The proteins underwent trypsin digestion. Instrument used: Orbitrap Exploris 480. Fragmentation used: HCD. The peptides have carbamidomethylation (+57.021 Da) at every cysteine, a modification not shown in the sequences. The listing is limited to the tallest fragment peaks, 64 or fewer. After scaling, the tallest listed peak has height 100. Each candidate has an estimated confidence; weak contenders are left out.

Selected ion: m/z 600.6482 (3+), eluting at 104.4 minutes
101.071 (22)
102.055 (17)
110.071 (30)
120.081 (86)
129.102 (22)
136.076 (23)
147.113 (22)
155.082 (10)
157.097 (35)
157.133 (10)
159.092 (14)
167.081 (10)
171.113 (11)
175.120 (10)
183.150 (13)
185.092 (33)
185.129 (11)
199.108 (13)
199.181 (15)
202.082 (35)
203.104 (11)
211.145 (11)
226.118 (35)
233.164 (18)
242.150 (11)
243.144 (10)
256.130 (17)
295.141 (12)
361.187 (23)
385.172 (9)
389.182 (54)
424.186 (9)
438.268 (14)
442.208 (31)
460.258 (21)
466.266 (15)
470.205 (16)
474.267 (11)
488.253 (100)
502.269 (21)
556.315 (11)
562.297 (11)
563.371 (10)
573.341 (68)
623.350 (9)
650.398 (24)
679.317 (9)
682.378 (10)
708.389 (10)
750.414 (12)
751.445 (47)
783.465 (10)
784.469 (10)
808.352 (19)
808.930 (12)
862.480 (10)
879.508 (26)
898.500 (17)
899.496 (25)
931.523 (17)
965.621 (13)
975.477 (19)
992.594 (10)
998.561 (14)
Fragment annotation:
101.071: immonium Q
102.055: immonium E
120.081: immonium F
129.102: y1-18
147.113: y1
157.097: a2
167.081: b2-18
185.092: b2
256.130: b3
385.172: b4
424.186: internal EFF
563.371: y4
650.398: y5
679.317: b6
708.389: y11^2
751.445: y6
808.352: b7
862.480: y7-17
879.508: y7
992.594: y8
Assignment: SPAEFFELQTSFIRK
Reliability: leaning
Lower-ranked matches: SPAEFFELQTSFLRK, doubtful
Measured neutral mass: 1798.923 Da